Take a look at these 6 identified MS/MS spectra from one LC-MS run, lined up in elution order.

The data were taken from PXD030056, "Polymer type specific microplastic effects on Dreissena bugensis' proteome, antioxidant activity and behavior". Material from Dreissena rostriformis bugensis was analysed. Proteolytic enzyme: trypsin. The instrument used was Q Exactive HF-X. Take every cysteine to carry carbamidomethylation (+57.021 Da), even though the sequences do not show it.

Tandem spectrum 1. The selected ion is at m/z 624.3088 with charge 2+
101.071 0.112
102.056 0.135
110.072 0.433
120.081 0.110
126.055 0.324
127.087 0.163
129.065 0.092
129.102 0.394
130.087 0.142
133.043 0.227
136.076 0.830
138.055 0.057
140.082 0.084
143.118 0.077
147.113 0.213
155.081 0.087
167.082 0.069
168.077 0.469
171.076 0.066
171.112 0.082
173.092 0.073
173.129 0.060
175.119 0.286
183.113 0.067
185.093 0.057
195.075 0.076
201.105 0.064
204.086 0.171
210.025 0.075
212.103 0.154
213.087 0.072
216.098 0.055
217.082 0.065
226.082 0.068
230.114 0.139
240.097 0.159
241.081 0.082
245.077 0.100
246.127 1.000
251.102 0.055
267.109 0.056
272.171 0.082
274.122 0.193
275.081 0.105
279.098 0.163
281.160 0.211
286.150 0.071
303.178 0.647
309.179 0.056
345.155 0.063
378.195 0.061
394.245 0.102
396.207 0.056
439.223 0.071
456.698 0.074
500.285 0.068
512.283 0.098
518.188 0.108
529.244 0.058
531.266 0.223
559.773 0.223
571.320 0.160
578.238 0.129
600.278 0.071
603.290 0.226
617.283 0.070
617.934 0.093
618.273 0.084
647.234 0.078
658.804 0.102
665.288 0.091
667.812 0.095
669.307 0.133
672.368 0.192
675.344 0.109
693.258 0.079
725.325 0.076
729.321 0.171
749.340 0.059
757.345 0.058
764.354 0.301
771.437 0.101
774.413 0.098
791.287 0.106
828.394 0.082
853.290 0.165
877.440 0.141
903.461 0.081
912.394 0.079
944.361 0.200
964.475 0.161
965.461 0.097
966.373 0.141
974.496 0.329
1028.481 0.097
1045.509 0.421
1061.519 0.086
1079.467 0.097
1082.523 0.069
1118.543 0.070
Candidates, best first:
#1 CIAEVYHEVK 0.99
Mods: only the fixed ones | Monoisotopic mass: 1246.6016 Da | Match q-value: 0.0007 | Protein match: MAGUK p55 subfamily member 6 (DPMN_188055, A0A9D4DQ46) | Precursor neutral mass: 1246.603 Da
Peak labels: {"102.056": "immonium E", "110.072": "immonium H", "129.102": "y_1-H2O", "130.087": "y_1-NH3", "133.043": "a_1", "136.076": "immonium Y", "147.113": "y_1", "246.127": "a_2", "274.122": "b_2", "345.155": "b_3", "512.283": "y_4", "529.244": "int(EVYH)", "675.344": "y_5", "774.413": "y_6", "903.461": "y_7", "974.496": "y_8"}

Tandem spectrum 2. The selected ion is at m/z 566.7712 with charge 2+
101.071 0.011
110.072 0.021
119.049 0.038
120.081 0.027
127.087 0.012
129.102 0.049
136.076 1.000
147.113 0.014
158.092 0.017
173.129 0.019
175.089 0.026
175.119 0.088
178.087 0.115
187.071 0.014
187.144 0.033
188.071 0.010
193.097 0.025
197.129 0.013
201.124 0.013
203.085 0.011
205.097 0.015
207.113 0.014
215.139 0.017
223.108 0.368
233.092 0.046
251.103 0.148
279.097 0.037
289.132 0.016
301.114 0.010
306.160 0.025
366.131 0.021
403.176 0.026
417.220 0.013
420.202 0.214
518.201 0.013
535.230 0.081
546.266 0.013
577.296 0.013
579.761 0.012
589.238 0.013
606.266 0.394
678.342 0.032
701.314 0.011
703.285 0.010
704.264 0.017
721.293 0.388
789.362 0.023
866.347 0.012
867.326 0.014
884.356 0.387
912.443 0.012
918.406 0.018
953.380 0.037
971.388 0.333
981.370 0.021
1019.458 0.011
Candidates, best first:
#1 ITEGWEAGNR 0.90
Mods: none | Monoisotopic mass: 1131.5309 Da | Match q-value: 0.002 | Protein match: Uncharacterized protein (DPMN_139757, A0A9D4G9K4) | Precursor neutral mass: 1131.528 Da
Peak labels: {"158.092": "y_1-NH3", "175.119": "y_1", "187.144": "a_2", "197.129": "b_2-H2O", "215.139": "b_2", "417.220": "y_4", "546.266": "y_5", "789.362": "y_7", "918.406": "y_8", "1019.458": "y_9"}

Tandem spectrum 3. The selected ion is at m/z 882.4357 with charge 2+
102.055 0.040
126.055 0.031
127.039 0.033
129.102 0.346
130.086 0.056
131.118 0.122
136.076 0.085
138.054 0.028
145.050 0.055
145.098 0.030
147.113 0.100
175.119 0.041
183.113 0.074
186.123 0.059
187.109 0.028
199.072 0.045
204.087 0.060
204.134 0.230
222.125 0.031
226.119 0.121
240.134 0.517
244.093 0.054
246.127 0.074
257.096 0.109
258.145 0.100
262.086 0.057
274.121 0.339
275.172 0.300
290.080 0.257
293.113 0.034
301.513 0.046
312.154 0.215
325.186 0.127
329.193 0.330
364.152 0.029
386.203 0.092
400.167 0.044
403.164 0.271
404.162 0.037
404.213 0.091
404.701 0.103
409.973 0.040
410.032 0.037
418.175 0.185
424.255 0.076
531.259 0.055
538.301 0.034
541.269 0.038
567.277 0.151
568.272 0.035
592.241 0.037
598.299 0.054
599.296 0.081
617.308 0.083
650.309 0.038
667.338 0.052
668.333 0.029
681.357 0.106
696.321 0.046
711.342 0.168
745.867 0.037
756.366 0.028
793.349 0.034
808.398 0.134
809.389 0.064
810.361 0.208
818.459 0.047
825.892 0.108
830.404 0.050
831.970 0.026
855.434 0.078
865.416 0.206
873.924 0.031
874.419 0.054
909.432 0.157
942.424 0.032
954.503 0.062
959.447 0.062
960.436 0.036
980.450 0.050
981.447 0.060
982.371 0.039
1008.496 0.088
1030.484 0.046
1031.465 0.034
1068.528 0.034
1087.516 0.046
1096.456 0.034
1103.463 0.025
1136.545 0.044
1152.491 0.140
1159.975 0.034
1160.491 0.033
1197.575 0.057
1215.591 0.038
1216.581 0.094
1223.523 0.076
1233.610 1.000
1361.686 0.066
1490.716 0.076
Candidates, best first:
#1 ICEKPQVVNEYEAGK 0.99
Mods: only the fixed ones | Monoisotopic mass: 1762.8560 Da | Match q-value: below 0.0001 | Protein match: HTH cro/C1-type domain-containing protein (DPMN_080740, A0A9D3YRI7) | Precursor neutral mass: 1762.857 Da
Peak labels: {"102.055": "immonium E", "129.102": "y_1-H2O", "130.086": "y_1-NH3", "136.076": "immonium Y", "147.113": "y_1", "186.123": "y_2-H2O", "187.109": "y_2-NH3", "204.134": "y_2", "226.119": "int(PQ)", "244.093": "int(NE)", "246.127": "a_2", "258.145": "y_3-NH3", "262.086": "int(CE-CO)", "274.121": "b_2", "275.172": "y_3", "290.080": "int(CE)", "293.113": "int(EY)", "325.186": "int(PQV)", "364.152": "int(YEA)", "386.203": "y_4-H2O", "400.167": "int(CEK-H2O)", "403.164": "b_3", "404.213": "y_4", "418.175": "int(CEK)", "424.255": "int(PQVV)", "531.259": "b_4", "538.301": "int(PQVVN)", "567.277": "y_5", "599.296": "b_10 2+", "617.308": "y_11 2+", "667.338": "int(PQVVNE)", "681.357": "y_12 2+", "696.321": "y_6", "745.867": "y_13 2+", "756.366": "b_6", "809.389": "b_14 2+", "810.361": "y_7", "825.892": "y_14 2+", "855.434": "b_7", "873.924": "precursor-NH3 2+", "874.419": "precursor-NH3 2+ isotope", "909.432": "y_8", "954.503": "b_8", "1008.496": "y_9", "1136.545": "y_10", "1197.575": "b_10", "1215.591": "y_11-H2O", "1216.581": "y_11-NH3", "1233.610": "y_11", "1361.686": "y_12"}

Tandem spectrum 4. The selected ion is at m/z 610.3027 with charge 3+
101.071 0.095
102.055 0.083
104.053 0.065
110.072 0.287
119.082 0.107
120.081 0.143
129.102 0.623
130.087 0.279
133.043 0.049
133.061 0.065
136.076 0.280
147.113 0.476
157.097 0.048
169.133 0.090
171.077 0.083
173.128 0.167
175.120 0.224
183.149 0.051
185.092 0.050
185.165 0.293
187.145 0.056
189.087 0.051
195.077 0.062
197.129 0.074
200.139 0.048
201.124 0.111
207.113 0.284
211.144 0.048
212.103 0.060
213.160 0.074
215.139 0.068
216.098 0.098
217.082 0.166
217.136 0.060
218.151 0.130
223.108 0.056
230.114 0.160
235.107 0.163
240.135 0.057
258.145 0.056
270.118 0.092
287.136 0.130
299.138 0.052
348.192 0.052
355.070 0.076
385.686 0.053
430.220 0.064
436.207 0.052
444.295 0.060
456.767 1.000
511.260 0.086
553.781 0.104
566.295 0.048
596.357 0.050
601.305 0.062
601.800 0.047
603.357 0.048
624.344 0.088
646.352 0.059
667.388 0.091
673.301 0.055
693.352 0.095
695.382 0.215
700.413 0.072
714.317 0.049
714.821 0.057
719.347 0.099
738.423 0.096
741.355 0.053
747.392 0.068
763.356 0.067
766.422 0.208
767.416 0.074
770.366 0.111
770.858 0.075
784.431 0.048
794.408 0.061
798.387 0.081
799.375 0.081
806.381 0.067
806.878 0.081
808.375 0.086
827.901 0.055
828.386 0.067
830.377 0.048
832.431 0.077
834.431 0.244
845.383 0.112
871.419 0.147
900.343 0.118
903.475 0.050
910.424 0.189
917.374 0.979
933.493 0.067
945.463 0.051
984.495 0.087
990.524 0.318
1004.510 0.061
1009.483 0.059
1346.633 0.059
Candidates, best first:
#1 RDWSQEDPREQLAAK 0.90
Mods: none | Monoisotopic mass: 1827.8864 Da | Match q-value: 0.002 | Protein match: Succinate--CoA ligase [ADP-forming] subunit beta, mitochondrial (DPMN_137874, A0A9D4G698) | Precursor neutral mass: 1827.886 Da
Peak labels: {"101.071": "immonium Q", "102.055": "immonium E", "129.102": "y_1-H2O", "130.087": "y_1-NH3", "147.113": "y_1", "200.139": "y_2-H2O", "201.124": "y_2-NH3", "218.151": "y_2", "430.220": "a_3", "456.767": "y_8 2+", "511.260": "int(PREQ)", "624.344": "int(PREQL)", "673.301": "b_5", "695.382": "int(PREQLA)", "714.317": "b_11 2+", "714.821": "b_11 2+ isotope", "770.858": "b_12 2+", "806.381": "b_13 2+", "806.878": "b_13 2+ isotope", "827.901": "y_14-H2O 2+", "828.386": "y_14-NH3 2+", "900.343": "b_7-NH3", "917.374": "b_7"}

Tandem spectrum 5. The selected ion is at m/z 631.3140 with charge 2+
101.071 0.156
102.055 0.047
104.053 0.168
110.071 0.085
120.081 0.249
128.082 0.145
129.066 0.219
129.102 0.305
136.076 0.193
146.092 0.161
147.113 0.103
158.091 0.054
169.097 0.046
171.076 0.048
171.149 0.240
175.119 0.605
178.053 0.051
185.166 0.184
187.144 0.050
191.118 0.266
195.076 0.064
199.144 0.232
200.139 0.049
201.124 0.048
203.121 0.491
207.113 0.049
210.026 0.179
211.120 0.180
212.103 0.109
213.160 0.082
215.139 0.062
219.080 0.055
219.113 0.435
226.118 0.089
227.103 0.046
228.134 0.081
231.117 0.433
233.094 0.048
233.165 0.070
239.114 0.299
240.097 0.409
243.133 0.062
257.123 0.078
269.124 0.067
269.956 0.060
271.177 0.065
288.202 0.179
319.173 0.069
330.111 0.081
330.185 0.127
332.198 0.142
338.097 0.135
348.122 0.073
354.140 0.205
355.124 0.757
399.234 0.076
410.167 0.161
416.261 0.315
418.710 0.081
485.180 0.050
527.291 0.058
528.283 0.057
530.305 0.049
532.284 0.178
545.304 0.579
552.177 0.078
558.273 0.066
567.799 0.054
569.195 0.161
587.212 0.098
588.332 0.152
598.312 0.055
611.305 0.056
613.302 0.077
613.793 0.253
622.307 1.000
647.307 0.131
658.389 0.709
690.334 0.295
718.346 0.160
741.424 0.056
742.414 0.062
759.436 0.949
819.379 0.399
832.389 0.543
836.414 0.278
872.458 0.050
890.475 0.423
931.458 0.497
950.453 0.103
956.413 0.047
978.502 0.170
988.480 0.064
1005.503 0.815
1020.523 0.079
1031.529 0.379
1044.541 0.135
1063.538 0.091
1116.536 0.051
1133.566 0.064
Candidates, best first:
#1 QQDMTLEQLR 0.99
Mods: none | Monoisotopic mass: 1260.6132 Da | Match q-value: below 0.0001 | Protein match: Cytochrome b5 heme-binding domain-containing protein (DPMN_116366, A0A9D4KPA7) | Precursor neutral mass: 1260.613 Da
Peak labels: {"101.071": "a_1", "102.055": "immonium E", "104.053": "immonium M", "158.091": "y_1-NH3", "175.119": "y_1", "187.144": "int(TL-CO)", "215.139": "int(TL)", "233.094": "int(MT)", "239.114": "b_2-H2O", "240.097": "b_2-NH3", "243.133": "int(LE)", "257.123": "b_2", "271.177": "y_2-NH3", "288.202": "y_2", "330.111": "int(DMT-H2O)", "348.122": "int(DMT)", "354.140": "b_3-H2O", "355.124": "b_3-NH3", "399.234": "y_3-NH3", "416.261": "y_3", "485.180": "b_4-H2O", "527.291": "y_4-H2O", "528.283": "y_4-NH3", "545.304": "y_4", "558.273": "y_9-H2O 2+", "587.212": "b_5-NH3", "622.307": "precursor-H2O 2+", "658.389": "y_5", "741.424": "y_6-H2O", "742.414": "y_6-NH3", "759.436": "y_6", "872.458": "y_7-H2O", "890.475": "y_7", "956.413": "b_8-H2O", "988.480": "y_8-NH3", "1005.503": "y_8", "1116.536": "y_9-NH3", "1133.566": "y_9"}

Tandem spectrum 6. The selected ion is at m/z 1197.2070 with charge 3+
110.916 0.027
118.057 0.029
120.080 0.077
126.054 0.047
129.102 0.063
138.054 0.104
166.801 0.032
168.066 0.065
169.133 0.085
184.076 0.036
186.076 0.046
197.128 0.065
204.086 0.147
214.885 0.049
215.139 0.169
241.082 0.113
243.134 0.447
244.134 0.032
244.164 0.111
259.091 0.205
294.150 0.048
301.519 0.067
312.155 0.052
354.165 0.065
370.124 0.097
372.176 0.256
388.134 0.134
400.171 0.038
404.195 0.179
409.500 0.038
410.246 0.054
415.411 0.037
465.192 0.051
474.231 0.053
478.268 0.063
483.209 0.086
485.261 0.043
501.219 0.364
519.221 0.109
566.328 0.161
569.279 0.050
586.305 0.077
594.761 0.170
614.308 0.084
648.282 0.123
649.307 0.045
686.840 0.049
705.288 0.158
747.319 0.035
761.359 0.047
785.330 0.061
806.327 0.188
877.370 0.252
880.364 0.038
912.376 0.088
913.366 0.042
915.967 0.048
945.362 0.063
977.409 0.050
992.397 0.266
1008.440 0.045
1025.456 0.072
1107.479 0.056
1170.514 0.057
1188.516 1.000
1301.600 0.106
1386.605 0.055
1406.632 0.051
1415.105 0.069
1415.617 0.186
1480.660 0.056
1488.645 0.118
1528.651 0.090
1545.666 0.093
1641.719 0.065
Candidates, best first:
#1 IEEELFGSSNTGINFDKYEDIPVDATGEDCPK 0.99
Mods: only the fixed ones | Monoisotopic mass: 3588.6090 Da | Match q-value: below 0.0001 | Protein match: RNA helicase (DPMN_135998, A0A9D4JDD9) | Precursor neutral mass: 3588.599 Da
Peak labels: {"120.080": "immonium F", "129.102": "y_1-H2O", "169.133": "int(PV-CO)", "197.128": "int(PV)", "215.139": "a_2", "241.082": "int(EE-H2O)", "243.134": "b_2", "244.164": "y_2", "259.091": "int(EE)", "312.155": "int(PVD)", "354.165": "b_3-H2O", "370.124": "int(EEE-H2O)", "372.176": "b_3", "388.134": "int(EEE)", "404.195": "y_3", "483.209": "b_4-H2O", "501.219": "b_4", "519.221": "y_4", "586.305": "a_5", "594.761": "y_11 2+", "614.308": "b_5", "705.288": "y_6", "761.359": "b_6", "806.327": "y_7", "877.370": "y_8", "992.397": "y_9", "1170.514": "y_11-H2O", "1188.516": "y_11", "1301.600": "y_12", "1386.605": "y_25 2+", "1488.645": "y_27 2+", "1528.651": "y_14-NH3", "1545.666": "y_14"}